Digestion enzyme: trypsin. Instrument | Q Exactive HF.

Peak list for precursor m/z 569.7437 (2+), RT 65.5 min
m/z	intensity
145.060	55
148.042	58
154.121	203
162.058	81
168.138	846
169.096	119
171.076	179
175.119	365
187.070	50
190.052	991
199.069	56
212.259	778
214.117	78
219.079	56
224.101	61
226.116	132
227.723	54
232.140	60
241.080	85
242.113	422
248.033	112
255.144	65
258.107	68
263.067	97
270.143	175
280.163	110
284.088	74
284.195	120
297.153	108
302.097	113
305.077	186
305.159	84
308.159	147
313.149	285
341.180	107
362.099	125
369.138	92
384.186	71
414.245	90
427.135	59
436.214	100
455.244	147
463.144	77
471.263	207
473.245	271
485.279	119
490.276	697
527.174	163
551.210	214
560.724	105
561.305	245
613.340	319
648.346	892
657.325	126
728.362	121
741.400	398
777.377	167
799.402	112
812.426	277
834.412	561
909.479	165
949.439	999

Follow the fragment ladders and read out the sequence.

Neutral mass 1137.473 Da (precursor m/z 569.7437, 2+).

y-ion ladder, read starting at the C-terminus, from H2O plus a proton (19.018):
y1 175.119: +156.101 = R
y? 490.276: +315.157 = a stretch of undetermined residues
y? 561.305: +71.029 = A
y? 648.346: +87.041 = S
y? 777.377: +129.031 = E
y? 834.412: +57.035 = G
y? 949.439: +115.027 = D
The gap from the last y ion to the whole peptide (MH+) is 189.04, which corresponds to M(+15.99) with the terminal +42.01

b ladder (N-terminus first), start = proton (1.007):
b1 190.052: +189.045 = M(+15.99) with the terminal +42.01
b2 305.077: +115.025 = D
b3 362.099: +57.022 = G

These steps get as far as [+42.0106]-M[+15.9949]DGESA[gap 315.157]R, leaving the gaps open.

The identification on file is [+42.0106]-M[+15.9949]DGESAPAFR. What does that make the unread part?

PAF weighs 315.158, for the gap of 315.157.
Its calculated mass is 1137.476 Da, and the precursor gives 1137.473.

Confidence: 0.99
Identified fragments:
175.119 → y1
490.276 → y4
561.305 → y5
648.346 → y6
777.377 → y7
834.412 → y8
949.439 → y9
190.052 → b1
305.077 → b2
362.099 → b3
305.159 → y2-NH3
473.245 → y4-NH3
241.080 → b2-CH4SO
162.058 → a1
169.096 → int AP
187.070 → int GE
284.088 → int DGE-H2O
302.097 → int DGE